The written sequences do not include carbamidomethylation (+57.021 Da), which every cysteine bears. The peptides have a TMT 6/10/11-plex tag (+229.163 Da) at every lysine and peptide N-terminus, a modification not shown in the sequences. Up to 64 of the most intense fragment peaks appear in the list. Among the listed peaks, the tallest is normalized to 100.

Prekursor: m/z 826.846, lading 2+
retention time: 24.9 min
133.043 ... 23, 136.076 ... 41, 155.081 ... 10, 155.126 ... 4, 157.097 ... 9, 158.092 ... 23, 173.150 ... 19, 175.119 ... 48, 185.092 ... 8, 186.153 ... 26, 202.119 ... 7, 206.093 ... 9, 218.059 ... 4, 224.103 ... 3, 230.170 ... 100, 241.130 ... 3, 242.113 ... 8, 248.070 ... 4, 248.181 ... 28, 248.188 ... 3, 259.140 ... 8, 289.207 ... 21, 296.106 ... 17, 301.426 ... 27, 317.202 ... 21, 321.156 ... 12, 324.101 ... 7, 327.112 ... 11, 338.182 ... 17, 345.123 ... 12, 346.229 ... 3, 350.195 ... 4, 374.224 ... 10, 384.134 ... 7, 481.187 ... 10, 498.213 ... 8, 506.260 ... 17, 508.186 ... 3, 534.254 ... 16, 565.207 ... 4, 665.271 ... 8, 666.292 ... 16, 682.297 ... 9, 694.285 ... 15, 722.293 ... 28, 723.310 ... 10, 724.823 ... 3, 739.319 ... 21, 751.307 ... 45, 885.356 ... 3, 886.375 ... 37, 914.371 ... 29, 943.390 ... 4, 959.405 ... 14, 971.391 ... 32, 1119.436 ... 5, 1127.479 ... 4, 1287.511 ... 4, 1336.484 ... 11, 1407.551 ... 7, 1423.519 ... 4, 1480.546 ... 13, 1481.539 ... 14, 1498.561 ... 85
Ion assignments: y1 +R 175.12, y2 +Y 338.18, y3 +C 498.21, y5 +PS 682.30, y6 +G 739.32, y8 +GY 959.41, y9 +C 1119.44, y11 +GC 1336.48, b1 +S 317.20, b2 +G 374.22, b3 +C 534.25, b4 +C 694.29, b5 +G 751.31, b6 +Y 914.37, b7 +G 971.39, y1-NH3 158.09, y2-NH3 321.16, y3-NH3 481.19, y5-NH3 665.27, y6-NH3 722.29, y7-NH3 885.36, a1 289.21, a2 346.23, a3 506.26, a4 666.29, a5 723.31, a6 886.38, a7 943.39, int. GP 155.08, int. PS-CO 157.10, int. PS 185.09, int. GC 218.06, int. GPS-H2O 224.10, int. GPS 242.11, int. SC 248.07, int. CY-CO 296.11, int. CY 324.10, int. PSC-H2O 327.11, int. PSC 345.12, int. PSCY 508.19, imm. C(cam) 133.04, imm. Y 136.08, cleaved tag 230.17
Leading candidate: SGCCGYGPSCYR, firm
Modified residues: only the fixed ones | Intensity explained: 73% | Cleavages seen: 10 of 11 | Source protein: Keratin-associated protein 6-2 (Krtap6-2, O08884) | Residues: 142-153 | Taxon: Mus musculus | Precursor neutral mass: 1651.677 Da | Stretches of unproven order: P8-S9

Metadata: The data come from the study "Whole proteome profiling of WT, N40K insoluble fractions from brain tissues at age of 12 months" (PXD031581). Species sampled: Mus musculus. Sample details: run type: fraction series; material: hippocampus; time: 12 months of age; extract: RIPA-insoluble fraction (8 M urea, 2% SDS); tmt mix: wild type and N40K transgenic; fraction: 32. Enzyme used for proteolysis: trypsin. The measurements used Q Exactive HF as the mass spectrometer and HCD for fragmentation.